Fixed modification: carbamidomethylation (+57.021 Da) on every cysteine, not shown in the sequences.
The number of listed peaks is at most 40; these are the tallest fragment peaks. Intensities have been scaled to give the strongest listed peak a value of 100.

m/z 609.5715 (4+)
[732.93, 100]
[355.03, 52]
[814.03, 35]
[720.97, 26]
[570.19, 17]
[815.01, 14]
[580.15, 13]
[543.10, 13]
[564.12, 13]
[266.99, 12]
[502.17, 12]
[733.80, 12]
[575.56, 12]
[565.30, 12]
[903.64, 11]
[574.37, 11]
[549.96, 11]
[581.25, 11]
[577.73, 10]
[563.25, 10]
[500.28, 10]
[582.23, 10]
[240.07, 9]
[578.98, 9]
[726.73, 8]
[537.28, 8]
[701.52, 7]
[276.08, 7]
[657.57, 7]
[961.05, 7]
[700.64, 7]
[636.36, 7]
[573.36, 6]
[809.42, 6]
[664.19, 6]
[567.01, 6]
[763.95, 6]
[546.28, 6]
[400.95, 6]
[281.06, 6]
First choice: (-17.03)-QKPENTKPEETKLEVAKPEEK
Match confidence: 99%
Next best: -
Molecular formula: C106H175N27O38
Calculated mass: 2434.2591 Da
Precursor mass error: -0.9 ppm
Share of listed intensity explained: 50%
Source protein: Present in the outer mitochondrial membrane proteome 22 (TCDM_08533, V5BC36)
Taxon: Trypanosoma cruzi
Precursor neutral mass: 2434.257 Da
Interpreted peaks: 240.07 is b(2), 276.08 is y(2), 400.95 is y(7) 2+, 502.17 is y(4), 543.10 is y(14) 3+, 563.25 is b(5)-NH3, 578.98 is b(15) 3+, 580.15 is b(5), 636.36 is y(11) 2+, 657.57 is y(17) 3+, 664.19 is b(6)-NH3, 720.97 is b(19) 3+, 732.93 is y(19) 3+, 809.42 is b(7), 814.03 is y(14) 2+, 903.64 is b(16) 2+

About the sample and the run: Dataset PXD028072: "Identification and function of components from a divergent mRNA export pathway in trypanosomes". Species of origin: Trypanosoma cruzi Dm28c. Sample conditions: strain: Dm28c; treatment: pull-down bait TcSub2. The proteins underwent trypsin digestion. Instrument = LTQ Orbitrap XL ETD. The fragment scans are low resolution (about ±0.5 m/z).